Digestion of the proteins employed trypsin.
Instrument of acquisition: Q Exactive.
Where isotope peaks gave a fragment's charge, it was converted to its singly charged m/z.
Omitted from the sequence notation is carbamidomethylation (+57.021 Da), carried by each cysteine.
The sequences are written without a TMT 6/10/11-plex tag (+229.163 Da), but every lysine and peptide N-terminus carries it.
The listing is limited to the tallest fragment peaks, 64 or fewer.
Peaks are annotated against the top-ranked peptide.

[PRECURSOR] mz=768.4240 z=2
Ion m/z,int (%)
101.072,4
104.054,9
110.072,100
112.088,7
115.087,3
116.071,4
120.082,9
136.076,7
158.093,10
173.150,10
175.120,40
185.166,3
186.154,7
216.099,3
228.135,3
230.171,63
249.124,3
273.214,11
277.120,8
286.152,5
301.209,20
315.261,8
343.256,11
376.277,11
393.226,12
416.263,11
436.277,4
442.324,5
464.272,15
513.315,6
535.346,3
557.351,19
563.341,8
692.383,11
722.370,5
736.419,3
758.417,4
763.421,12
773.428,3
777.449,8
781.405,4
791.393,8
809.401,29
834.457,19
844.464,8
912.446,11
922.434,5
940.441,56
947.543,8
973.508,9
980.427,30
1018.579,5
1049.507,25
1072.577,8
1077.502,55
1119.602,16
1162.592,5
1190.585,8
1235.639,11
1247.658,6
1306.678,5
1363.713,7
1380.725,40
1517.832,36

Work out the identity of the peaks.
230.171	cleaved tag
175.120	y1
301.209	b1
834.457	b6
464.272	b2
763.421	b5
692.383	b4
1235.639	y11
273.214	a1
158.093	y1-17
973.508	y9
1072.577	y10
844.464	y8
563.341	b3
947.543	b7
112.088	immonium R-17
136.076	immonium Y
286.152	y2-17
1018.579	b8
101.072	immonium Q
436.277	a2
535.346	a3
773.428	y7

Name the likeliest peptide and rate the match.
AYVEAALASQQR, 99%

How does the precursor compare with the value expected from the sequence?
That is an error of +1.8 ppm, since the calculated m/z is 768.4226.